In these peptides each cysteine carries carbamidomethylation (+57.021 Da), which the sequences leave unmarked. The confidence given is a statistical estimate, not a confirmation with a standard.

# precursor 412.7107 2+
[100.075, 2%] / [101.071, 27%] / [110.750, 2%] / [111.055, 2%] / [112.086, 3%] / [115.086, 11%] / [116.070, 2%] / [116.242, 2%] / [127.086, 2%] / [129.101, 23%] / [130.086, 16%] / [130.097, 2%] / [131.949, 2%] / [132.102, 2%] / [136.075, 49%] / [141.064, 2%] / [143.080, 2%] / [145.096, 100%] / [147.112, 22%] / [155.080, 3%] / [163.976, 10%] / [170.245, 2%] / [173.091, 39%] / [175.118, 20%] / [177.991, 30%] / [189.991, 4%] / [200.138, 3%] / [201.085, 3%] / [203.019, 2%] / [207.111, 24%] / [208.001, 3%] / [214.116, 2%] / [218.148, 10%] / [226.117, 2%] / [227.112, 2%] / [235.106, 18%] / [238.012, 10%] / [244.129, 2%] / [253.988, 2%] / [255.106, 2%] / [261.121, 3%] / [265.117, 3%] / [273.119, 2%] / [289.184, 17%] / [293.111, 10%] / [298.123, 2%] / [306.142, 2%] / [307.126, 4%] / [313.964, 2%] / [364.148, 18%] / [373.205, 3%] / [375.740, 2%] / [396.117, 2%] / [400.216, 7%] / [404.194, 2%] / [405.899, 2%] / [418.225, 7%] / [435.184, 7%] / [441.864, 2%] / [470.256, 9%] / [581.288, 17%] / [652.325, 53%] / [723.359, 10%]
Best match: TAAYEAAK
Certainty: 0.99
Modified residues: none | Theoretical neutral mass: 823.4076 Da | Precursor error: -0.9 ppm | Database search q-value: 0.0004 | Taxon: Brugia malayi | Precursor neutral mass: 823.407 Da | Residues whose order the peaks leave open: none
Fragment matches:
[100.075, 2%] <?> / [101.071, 27%] <?> / [110.750, 2%] <?> / [111.055, 2%] <?> / [112.086, 3%] <?> / [115.086, 11%] <int. AA-CO> / [116.070, 2%] <?> / [116.242, 2%] <?> / [127.086, 2%] <?> / [129.101, 23%] <y1-H2O> / [130.086, 16%] <y1-NH3> / [130.097, 2%] <?> / [131.949, 2%] <?> / [132.102, 2%] <?> / [136.075, 49%] <immonium Y> / [141.064, 2%] <?> / [143.080, 2%] <int. AA> / [145.096, 100%] <a2> / [147.112, 22%] <y1> / [155.080, 3%] <b2-H2O> / [163.976, 10%] <?> / [170.245, 2%] <?> / [173.091, 39%] <b2> / [175.118, 20%] <?> / [177.991, 30%] <?> / [189.991, 4%] <?> / [200.138, 3%] <y2-H2O> / [201.085, 3%] <int. EA> / [203.019, 2%] <?> / [207.111, 24%] <int. AY-CO> / [208.001, 3%] <?> / [214.116, 2%] <?> / [218.148, 10%] <y2> / [226.117, 2%] <b3-H2O> / [227.112, 2%] <?> / [235.106, 18%] <int. AY> / [238.012, 10%] <?> / [244.129, 2%] <b3> / [253.988, 2%] <?> / [255.106, 2%] <?> / [261.121, 3%] <?> / [265.117, 3%] <int. YE-CO> / [273.119, 2%] <?> / [289.184, 17%] <y3> / [293.111, 10%] <int. YE> / [298.123, 2%] <?> / [306.142, 2%] <int. AAY> / [307.126, 4%] <?> / [313.964, 2%] <?> / [364.148, 18%] <int. AYE> / [373.205, 3%] <?> / [375.740, 2%] <?> / [396.117, 2%] <?> / [400.216, 7%] <y4-H2O> / [404.194, 2%] <p-NH3^2> / [405.899, 2%] <?> / [418.225, 7%] <y4> / [435.184, 7%] <int. AAYE> / [441.864, 2%] <?> / [470.256, 9%] <?> / [581.288, 17%] <y5> / [652.325, 53%] <y6> / [723.359, 10%] <y7>

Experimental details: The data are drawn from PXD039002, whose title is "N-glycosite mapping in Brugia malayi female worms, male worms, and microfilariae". The sample analysed here came from Brugia malayi. Experimental condition: material: whole worms; time: adult female; treatment: PNGase F deglycosylation in 18O water; extract: total tryptic peptides (no enrichment). Enzyme: trypsin. Instrument: Q Exactive, HCD.